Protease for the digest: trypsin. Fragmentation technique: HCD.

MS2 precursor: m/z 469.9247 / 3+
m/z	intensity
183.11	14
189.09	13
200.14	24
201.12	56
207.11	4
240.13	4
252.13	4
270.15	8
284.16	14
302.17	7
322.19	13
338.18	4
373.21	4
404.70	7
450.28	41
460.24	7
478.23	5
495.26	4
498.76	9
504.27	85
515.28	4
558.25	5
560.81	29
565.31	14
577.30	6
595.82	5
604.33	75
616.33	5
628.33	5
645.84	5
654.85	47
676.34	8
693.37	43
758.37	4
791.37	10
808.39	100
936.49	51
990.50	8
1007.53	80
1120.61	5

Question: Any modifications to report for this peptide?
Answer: The answer is no.

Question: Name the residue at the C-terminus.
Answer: Arginine (R).

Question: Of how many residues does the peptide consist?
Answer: 12 residues long.

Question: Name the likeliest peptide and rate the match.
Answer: VTSIAKDQDKFR [0.99]

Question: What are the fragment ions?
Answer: 183.11 (b2-H2O+), 189.09 (internal-TS), 200.14 (internal-AK), 201.12 (b2+), 270.15 (b3-H2O+), 284.16 (internal-TSI-H2O), 302.17 (internal-TSI), 322.19 (y2+), 338.18 (y5-H2O++), 373.21 (internal-TSIA), 404.70 (y6++), 450.28 (y3+), 460.24 (y7-NH3++), 495.26 (y8-H2O++), 504.27 (y8++), 560.81 (y9++), 565.31 (y4+), 595.82 (y10-NH3++), 604.33 (y10++), 645.84 (y11-H2O++), 654.85 (y11++), 676.34 (y5-NH3+), 693.37 (y5+), 791.37 (y6-NH3+), 808.39 (y6+), 936.49 (y7+), 990.50 (y8-NH3+), 1007.53 (y8+), 1120.61 (y9+)